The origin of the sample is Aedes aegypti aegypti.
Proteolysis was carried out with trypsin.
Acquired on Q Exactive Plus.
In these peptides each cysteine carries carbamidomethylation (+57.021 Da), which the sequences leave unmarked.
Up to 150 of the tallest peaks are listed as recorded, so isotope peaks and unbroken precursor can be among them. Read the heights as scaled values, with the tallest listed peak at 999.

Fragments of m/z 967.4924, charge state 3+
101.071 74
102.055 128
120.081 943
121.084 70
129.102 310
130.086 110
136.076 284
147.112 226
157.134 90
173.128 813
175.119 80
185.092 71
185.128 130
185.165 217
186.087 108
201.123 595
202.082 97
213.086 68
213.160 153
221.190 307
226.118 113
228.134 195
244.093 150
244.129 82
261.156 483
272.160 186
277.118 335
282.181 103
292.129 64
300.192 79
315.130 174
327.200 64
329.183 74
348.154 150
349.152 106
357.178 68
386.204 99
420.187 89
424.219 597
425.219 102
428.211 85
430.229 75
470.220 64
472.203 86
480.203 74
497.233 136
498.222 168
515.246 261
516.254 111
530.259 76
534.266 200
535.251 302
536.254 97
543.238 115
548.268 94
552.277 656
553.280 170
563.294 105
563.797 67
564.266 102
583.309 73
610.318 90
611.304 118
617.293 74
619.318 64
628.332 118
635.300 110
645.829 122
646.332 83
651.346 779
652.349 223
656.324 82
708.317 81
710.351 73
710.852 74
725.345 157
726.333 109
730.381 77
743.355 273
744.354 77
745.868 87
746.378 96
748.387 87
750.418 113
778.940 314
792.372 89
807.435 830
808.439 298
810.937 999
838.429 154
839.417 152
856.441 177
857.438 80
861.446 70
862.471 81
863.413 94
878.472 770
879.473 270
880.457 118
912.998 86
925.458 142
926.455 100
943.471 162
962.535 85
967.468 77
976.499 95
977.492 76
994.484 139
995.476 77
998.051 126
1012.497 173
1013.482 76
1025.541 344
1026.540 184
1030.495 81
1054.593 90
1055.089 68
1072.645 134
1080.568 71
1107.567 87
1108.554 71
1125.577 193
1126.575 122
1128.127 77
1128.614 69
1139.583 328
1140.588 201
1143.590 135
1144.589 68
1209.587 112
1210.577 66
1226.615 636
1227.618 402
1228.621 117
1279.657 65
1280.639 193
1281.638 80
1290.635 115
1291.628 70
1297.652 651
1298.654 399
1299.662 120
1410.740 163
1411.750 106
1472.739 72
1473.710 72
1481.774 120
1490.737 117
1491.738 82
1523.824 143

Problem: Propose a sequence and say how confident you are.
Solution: SIANELDLSSLFEAIASNFAGVVQYNK
Estimated confidence: 0.99
Also possible: n/a

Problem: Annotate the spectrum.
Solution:
immonium F 120.081
y7 807.435
a2 173.128
y5 651.346
y8 878.472
y4 552.277
y12 1297.652
y11 1226.615
y3 424.219
b2 201.123
y2 261.156
y11 M+1 1227.618
y12 M+1 1298.654
y9 1025.541
FE internal 277.118
y10 1139.583
y1-H2O 129.102
y4-NH3 535.251
y7 M+1 808.439
immonium Y 136.076
b7 743.355
y8 M+1 879.473
b5 515.246
y1 147.112
y5 M+1 652.349
y10 M+1 1140.588
y4-H2O 534.266
VQ internal 228.134
b11-H2O 1125.577
b3 272.160
y9 M+1 1026.540
b8 856.441
ANE internal 315.130
b10-H2O 1012.497
y4 M+1 553.280
b5-NH3 498.222
y13 1410.740
b9 943.471
b7-H2O 725.345
b8-H2O 838.429
b8-NH3 839.417
NE internal 244.093
FEA internal 348.154
b9-H2O 925.458
b5-H2O 497.233
b11 1143.590
IA internal 185.128
immonium E 102.055
b11-H2O M+1 1126.575
y12 M+2 1299.662
y14 1481.774
b6 628.332
b6-NH3 611.304
y11 M+2 1228.621
b14 1490.737
y6 750.418
y11-NH3 1209.587
y1-NH3 130.086
b7-NH3 726.333
AN internal 186.087
SNF internal 349.152
y13 M+1 1411.750
y3 M+1 425.219
b9-H2O M+1 926.455
b4 386.204
SN internal 202.082
y4-NH3 M+1 536.254
IA-CO internal 157.134
b6-H2O 610.318
ASNF internal 420.187
NELD internal 472.203
IANE internal 428.211
y2-NH3 244.129
b14 M+1 1491.738
b10 1030.495
b8 M+1 857.438
b7 M+1 744.354
b10-NH3 1013.482
immonium Q 101.071
b14-NH3 1473.710
y8-NH3 861.446
immonium F M+1 121.084
NEL internal 357.178
b11 M+1 1144.589
QY internal 292.129
VVQ internal 327.200

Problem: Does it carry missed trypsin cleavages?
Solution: Zero missed sites.

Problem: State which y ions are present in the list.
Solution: y1, y2, y3, y4, y5, y6, y7, y8, y9, y10, y11, y12, y13 and y14.

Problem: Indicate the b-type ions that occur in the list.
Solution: b2, b3, b4, b5, b6, b7, b8, b9, b10, b11 and b14.